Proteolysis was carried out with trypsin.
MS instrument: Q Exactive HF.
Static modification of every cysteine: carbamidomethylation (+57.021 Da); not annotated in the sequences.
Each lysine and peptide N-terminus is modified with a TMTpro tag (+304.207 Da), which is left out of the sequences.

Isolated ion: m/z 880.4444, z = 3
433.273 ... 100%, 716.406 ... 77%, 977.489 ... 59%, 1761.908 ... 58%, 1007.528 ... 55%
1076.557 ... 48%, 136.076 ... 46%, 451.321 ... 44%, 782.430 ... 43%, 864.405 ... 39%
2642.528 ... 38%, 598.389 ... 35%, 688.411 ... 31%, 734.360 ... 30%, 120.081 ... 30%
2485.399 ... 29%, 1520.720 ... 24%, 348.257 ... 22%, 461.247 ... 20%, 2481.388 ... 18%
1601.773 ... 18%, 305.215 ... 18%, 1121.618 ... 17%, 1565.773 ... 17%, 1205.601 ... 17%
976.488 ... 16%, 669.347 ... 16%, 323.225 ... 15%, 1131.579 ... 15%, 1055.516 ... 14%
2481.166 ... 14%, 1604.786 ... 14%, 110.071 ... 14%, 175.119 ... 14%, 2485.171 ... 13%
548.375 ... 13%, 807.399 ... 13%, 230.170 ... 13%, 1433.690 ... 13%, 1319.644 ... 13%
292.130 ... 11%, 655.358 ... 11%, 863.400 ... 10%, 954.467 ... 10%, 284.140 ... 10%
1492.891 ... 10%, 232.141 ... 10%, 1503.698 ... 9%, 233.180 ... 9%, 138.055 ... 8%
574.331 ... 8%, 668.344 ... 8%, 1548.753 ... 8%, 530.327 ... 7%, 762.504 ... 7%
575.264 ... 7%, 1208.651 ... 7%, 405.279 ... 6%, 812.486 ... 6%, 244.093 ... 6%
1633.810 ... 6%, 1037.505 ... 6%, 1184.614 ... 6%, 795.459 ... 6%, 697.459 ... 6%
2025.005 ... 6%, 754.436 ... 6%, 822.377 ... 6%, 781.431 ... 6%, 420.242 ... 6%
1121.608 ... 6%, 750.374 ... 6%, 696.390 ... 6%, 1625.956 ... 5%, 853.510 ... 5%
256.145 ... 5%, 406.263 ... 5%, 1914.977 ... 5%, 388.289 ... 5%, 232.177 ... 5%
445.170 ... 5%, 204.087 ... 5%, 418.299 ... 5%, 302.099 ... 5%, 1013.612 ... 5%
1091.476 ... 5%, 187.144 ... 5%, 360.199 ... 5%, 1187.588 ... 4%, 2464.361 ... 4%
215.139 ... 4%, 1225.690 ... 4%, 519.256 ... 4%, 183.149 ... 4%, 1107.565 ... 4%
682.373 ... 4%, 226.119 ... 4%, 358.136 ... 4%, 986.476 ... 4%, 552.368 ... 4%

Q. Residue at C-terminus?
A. Arginine, i.e. R.

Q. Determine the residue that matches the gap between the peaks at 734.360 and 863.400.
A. The gap is 129.040, which matches glutamate (E), residue mass 129.043.

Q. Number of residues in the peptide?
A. Length: 19 residues.

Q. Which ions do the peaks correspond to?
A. y1 at 175.119, y2 at 232.141, y3 at 360.199, y4 at 461.247, y5 at 574.331, y6 at 734.360, y7 at 863.400, y8 at 976.488, b1 at 433.273, b2 at 530.327, b3 at 716.406, b5 at 1007.528, a1 at 405.279, a3 at 688.411, int. NNE at 358.136, int. SNNE at 445.170, int. PWYQ at 575.264, immonium Y at 136.076, tag ion at 305.215

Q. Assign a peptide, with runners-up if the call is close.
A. QPWYQLSNNEVIECITQGR
P(correct): 0.99

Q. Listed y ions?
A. y1, y2, y3, y4, y5, y6, y7 and y8.

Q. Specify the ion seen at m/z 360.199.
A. The ion at m/z 360.199 is y3, corresponding to the last 3 residues (QGR), charge 1+.

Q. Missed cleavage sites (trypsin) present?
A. No site was missed.